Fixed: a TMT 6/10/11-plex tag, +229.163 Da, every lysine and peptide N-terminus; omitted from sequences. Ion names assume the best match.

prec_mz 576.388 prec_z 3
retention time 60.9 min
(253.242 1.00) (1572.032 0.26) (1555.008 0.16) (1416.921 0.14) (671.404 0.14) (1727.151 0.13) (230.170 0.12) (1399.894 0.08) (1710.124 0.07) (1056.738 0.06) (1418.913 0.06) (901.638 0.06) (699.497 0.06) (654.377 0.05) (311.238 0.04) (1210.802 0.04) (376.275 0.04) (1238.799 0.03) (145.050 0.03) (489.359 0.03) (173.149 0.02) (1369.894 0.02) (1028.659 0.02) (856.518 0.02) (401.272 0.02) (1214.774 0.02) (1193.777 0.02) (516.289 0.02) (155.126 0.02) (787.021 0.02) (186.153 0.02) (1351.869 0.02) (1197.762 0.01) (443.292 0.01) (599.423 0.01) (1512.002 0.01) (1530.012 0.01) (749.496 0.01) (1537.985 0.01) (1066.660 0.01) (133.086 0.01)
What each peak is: 376.275 y1 +K; 489.359 y2 +L; 699.497 y4 +PI; 443.292 b2 +GR; 671.404 b4 +ID; 1028.659 b5 +K; 1238.799 b7 +PI; 1351.869 b8 +L; 654.377 b4-NH3; 1210.802 a7; 1727.151 precursor; 230.170 intact tag
Hits:
#1 GRIDKPILK: 0.99
Molecular formula: C71[13C]12H146N17[15N]3O18
Theoretical neutral mass: 1726.1438 Da
Explained intensity: 23%
Bonds covered: 5 of 8
Source protein: Large ribosomal subunit protein uL2 (RPL8, P62917)
Protein positions: 173-181
Taxon: Homo sapiens
Cleavage: one end was not made by the enzyme
Order not shown by the fragments: G1-R2, I3-D4, P6-I7

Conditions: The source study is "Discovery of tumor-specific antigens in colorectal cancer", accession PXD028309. Organism of origin: Homo sapiens. CHAPS lysis, W6/32 anti-HLA class I immunoprecipitation of MHC I peptides, TMT labeling (TMT6plex cell lines, TMT10plex tissues), C18 desalting; nanoLC C18 106-min gradient, Orbitrap Exploris 480 positive mode DDA top20. Sample details: material: colon tissue (tumor and matched normal adjacent tissue); clinical group: colorectal cancer patient; extract: MHC class I immunoprecipitation (W6/32); tmt channels: normal adjacent tissue (126) and tumor (127N). Proteins were cut into peptides with trypsin. MS used: Orbitrap Exploris 480.